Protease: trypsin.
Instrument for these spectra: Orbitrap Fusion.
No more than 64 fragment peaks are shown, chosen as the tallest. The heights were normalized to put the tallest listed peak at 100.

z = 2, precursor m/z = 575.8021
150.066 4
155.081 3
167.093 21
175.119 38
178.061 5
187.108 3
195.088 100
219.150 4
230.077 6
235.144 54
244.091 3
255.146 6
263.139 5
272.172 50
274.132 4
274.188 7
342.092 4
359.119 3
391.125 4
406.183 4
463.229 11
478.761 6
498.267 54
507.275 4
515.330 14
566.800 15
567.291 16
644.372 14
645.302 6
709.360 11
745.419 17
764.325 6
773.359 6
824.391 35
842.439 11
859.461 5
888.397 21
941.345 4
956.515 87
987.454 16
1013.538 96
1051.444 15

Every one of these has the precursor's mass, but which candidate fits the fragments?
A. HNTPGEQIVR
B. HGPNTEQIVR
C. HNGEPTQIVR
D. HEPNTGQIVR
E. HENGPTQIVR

Best fit: B
Compare the matched b and y ions: 7 for A, 13 for B, 6 for C, 6 for D and 6 for E.

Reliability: high
Assignments: int. GP at 155.081 | a2 at 167.093 | y1 at 175.119 | b2 at 195.088 | b3-H2O at 274.132 | y2 at 274.188 | b4 at 406.183 | y8++ at 478.761 | y9-H2O++ at 498.267 | y9++ at 507.275 | y4 at 515.330 | parent-H2O++ at 566.800 | parent-NH3++ at 567.291 | y5 at 644.372 | y6 at 745.419 | b7 at 764.325 | y7-NH3 at 842.439 | y7 at 859.461 | y8 at 956.515 | y9 at 1013.538